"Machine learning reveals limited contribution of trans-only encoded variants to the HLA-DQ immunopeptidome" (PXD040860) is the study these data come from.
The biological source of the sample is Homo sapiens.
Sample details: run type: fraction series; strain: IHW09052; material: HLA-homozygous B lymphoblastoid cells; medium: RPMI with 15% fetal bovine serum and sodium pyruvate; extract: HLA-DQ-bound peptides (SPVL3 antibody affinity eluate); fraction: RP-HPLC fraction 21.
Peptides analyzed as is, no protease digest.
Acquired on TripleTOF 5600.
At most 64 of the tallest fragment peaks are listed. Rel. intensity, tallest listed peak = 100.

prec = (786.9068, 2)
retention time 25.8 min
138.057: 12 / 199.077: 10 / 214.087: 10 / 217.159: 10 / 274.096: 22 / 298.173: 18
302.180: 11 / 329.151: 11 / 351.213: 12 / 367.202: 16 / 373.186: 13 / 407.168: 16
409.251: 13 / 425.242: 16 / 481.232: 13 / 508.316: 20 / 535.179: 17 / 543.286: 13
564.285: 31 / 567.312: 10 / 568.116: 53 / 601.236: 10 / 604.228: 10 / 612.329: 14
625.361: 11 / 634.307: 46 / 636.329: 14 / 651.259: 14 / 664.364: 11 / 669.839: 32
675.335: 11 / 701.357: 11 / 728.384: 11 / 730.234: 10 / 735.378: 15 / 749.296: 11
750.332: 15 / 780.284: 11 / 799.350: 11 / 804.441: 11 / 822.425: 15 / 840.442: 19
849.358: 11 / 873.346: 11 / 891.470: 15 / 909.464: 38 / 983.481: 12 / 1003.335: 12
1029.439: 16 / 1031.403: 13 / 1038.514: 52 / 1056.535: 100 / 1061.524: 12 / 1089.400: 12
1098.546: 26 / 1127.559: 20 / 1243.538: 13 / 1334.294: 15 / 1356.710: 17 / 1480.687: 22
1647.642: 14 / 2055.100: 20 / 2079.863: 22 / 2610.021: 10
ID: VPTPISSASSEAASAVV [0.90]
Elemental formula: C67H113N17O26
Theoretical neutral mass: 1571.8043 Da
Error: -3.3 ppm
From protein: Golgi-specific brefeldin A-resistance guanine nucleotide exchange factor 1 (GBF1, Q92538)
Location: 270-286
Protein's organism: Homo sapiens
Neutral mass: 1571.799 Da
Stretches of unproven order: V1-T3, P4-I5, S6-S9, S10-E11, A13-A15
Peak annotations:
| m/z | ion |
|---|---|
| 217.16 | y2 |
| 298.17 | b3 |
| 508.32 | b5 |
| 664.36 | b7-H2O |
| 822.43 | b9-H2O |
| 840.44 | b9 |
| 909.46 | b10-H2O |
| 1038.51 | b11-H2O |
| 1056.54 | b11 |
| 1127.56 | b12 |